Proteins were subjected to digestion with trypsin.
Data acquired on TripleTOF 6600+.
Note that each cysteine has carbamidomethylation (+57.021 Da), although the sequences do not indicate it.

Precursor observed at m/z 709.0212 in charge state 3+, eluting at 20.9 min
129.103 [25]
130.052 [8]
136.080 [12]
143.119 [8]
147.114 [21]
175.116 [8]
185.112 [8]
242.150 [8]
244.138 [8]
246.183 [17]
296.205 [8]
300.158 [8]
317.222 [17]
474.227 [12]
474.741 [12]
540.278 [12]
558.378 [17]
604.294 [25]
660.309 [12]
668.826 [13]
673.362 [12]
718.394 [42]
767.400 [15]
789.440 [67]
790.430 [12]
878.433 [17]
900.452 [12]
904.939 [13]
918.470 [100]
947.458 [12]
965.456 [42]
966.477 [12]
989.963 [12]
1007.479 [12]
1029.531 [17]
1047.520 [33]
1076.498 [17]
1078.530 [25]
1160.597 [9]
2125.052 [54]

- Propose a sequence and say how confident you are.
  KDYKDDLSLEEACQLAVK (very strong, 99%)

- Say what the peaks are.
  * 918.470 = y8
* 789.440 = y7
* 2125.052 = precursor
* 718.394 = y6
* 965.456 = b8
* 1047.520 = y9
* 129.103 = y1-H2O
* 604.294 = b10(2+)
* 1078.530 = b9
* 147.114 = y1
* 246.183 = y2
* 317.222 = y3
* 878.433 = b7
* 668.826 = b11(2+)
* 904.939 = b15(2+)
* 474.227 = b8-H2O(2+)
* 660.309 = b11-NH3(2+)
* 900.452 = y8-H2O
* 947.458 = b8-H2O
* 989.963 = b17(2+)
* 1160.597 = y10
* 242.150 = internal QL

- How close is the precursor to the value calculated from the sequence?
  A theoretical m/z of 709.0209 puts the error at +0.4 ppm.

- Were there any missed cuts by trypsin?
  The chain stayed uncut after K1 and K4, which makes 2.

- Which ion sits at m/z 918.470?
  For m/z 918.470, the assignment is y8: the last 8 residues (EACQLAVK), charge 1+.